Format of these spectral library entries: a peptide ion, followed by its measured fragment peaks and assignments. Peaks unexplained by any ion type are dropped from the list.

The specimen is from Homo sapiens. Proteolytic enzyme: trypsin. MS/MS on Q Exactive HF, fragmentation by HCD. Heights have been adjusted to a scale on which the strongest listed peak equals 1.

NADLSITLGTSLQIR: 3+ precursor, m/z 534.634
774.443   1.00 (y_7)
616.378   0.45 (y_5)
717.424   0.33 (y_6)
756.434   0.33 (y_7-H2O)
529.349   0.28 (y_4)
186.087   0.26 (b_2)
970.574   0.24 (y_9-H2O)
201.123   0.22 (internal-LS)
301.114   0.21 (b_3)
158.093   0.20 (a_2)
869.524   0.19 (y_8-H2O)
175.119   0.13 (y_1)
173.129   0.13 (internal-LS-CO)
887.529   0.13 (y_8)
483.217   0.12 (b_5-H2O)
416.260   0.10 (y_3)
414.198   0.10 (b_4)
399.232   0.06 (y_3-NH3)
Reliability: confident

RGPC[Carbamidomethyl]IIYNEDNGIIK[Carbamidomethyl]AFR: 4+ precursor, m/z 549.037
584.297   1.00 (b_5)
556.302   0.88 (a_5)
471.213   0.86 (b_4)
691.424   0.61 (y_5)
697.382   0.53 (b_6)
578.342   0.45 (y_4)
669.387   0.41 (a_6)
393.224   0.32 (y_3)
861.536   0.30 (y_7)
1090.599   0.29 (y_9)
975.575   0.25 (y_8)
175.119   0.25 (y_1)
443.219   0.23 (a_4)
804.511   0.16 (y_6)
322.188   0.15 (y_2)
667.350   0.13 (y_11++)
1219.654   0.13 (y_10)
278.113   0.13 (internal-YN)
488.290   0.12 (y_8++)
749.385   0.11 (y_12++ isotope)
601.317   0.09 (y_10-H2O++)
236.110   0.08 (b_4++)
748.880   0.08 (y_12++)
244.093   0.07 (internal-NE)
Reliability: fairly confident